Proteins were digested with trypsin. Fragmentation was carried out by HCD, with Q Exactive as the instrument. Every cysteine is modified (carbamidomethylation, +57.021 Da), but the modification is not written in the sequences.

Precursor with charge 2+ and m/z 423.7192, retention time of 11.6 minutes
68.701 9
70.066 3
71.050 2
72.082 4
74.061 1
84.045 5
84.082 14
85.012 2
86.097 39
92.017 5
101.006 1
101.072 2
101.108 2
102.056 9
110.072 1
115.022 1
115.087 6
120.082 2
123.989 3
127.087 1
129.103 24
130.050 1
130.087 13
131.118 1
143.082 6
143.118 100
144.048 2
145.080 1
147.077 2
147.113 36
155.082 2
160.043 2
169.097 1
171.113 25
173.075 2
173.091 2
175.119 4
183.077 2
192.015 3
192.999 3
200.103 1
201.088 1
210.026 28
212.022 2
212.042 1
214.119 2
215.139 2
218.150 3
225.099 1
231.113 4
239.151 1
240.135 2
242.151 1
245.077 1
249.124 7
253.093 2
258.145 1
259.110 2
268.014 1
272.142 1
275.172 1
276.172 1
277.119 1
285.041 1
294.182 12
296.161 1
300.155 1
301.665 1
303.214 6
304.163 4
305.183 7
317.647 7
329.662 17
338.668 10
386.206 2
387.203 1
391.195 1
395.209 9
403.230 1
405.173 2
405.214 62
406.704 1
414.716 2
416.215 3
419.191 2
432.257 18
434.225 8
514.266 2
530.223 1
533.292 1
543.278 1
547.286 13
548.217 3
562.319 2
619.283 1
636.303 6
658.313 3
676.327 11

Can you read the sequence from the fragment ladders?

The precursor appears at m/z 423.7192 with charge 2+; its neutral mass is 845.424 Da.

Take water plus a proton (19.018) as the start and read the y series from the C-terminus:
y1 147.113: +128.095 = K
y2 303.214: +156.101 = R
y3 432.257: +129.043 = E
y4 547.286: +115.029 = D
y5 676.327: +129.041 = E
Last y ion to whole peptide (MH+): 170.10 = a mass that would fit A + V, or G + L/I

The b series is read from the N-terminus and starts from a proton (1.007):
b2 171.113: +170.106 = a mass that would fit A + V, or G + L/I
b3 300.155: +129.042 = E

Result: [170.106]EDERK, incomplete where a mass is shown.

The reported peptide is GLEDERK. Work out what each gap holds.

Gap 170.106 -> GL (170.106)
Whole peptide: calculated 845.424 Da, measured 845.424.

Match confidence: 0.99
Ions assigned: 84.05 is imm E-H2O, 84.08 is imm K-NH3, 86.10 is imm L/I, 101.11 is imm K, 102.06 is imm E, 129.10 is y_1-H2O, 130.09 is y_1-NH3, 143.12 is a_2, 147.11 is y_1, 171.11 is b_2, 245.08 is internal ED, 300.16 is b_3, 303.21 is y_2, 329.66 is y_5-H2O++, 338.67 is y_5++, 386.21 is y_6-H2O++, 395.21 is y_6++, 414.72 is precursor-H2O++, 432.26 is y_3, 530.22 is internal EDER, 547.29 is y_4, 658.31 is y_5-H2O, 676.33 is y_5